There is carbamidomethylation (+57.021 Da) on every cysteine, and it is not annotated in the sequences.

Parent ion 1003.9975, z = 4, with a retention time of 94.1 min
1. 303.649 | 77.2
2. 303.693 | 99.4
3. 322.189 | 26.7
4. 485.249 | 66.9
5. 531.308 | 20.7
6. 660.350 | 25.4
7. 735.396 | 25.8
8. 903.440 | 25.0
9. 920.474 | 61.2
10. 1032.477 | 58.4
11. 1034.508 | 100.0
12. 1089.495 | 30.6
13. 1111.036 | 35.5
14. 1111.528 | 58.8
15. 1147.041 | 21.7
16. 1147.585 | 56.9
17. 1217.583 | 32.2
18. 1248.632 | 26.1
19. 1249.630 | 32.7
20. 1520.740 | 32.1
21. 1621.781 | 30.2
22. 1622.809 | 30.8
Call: NRFIENEEGKWLYLGEDGAAVTGSQTINGQHLYFR - very strong
Theoretical neutral mass: 4011.9504 Da
Precursor mass error: +2.6 ppm
Share of listed intensity explained: 79%
Cleavages seen: 18 of 34
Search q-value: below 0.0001
From protein: Glucosyltransferase-I (gtfB, P08987)
Position in protein: 1215-1249
Taxon: Streptococcus mutans
Order not fixed by the main ion series: N1-I4, N6-E7, W11-L14, G15-A19, G23-Q25, G29-Q30, H31-L32, F34-R35
What each peak is: 1034.508: y8, 485.249: y3, 920.474: y7, 1111.528: b19²⁺, 1032.477: b8, 1147.585: y9, 1111.036: y21²⁺, 1249.630: y10 iso1, 1217.583: b10, 1520.740: y13, 1089.495: b9, 1621.781: y14, 322.189: y2, 1248.632: y10, 735.396: y5, 660.350: b5, 903.440: b7, 1147.041: b20²⁺, 531.308: b4

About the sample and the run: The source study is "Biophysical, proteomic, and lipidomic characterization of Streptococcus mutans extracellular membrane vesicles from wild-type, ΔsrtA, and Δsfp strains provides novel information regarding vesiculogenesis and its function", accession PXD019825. The material is from Streptococcus mutans serotype C. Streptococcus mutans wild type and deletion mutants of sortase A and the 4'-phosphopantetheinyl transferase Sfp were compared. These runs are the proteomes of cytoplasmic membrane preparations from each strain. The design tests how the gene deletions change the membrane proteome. The proteins underwent trypsin digestion. The measurements were made on Q Exactive HF.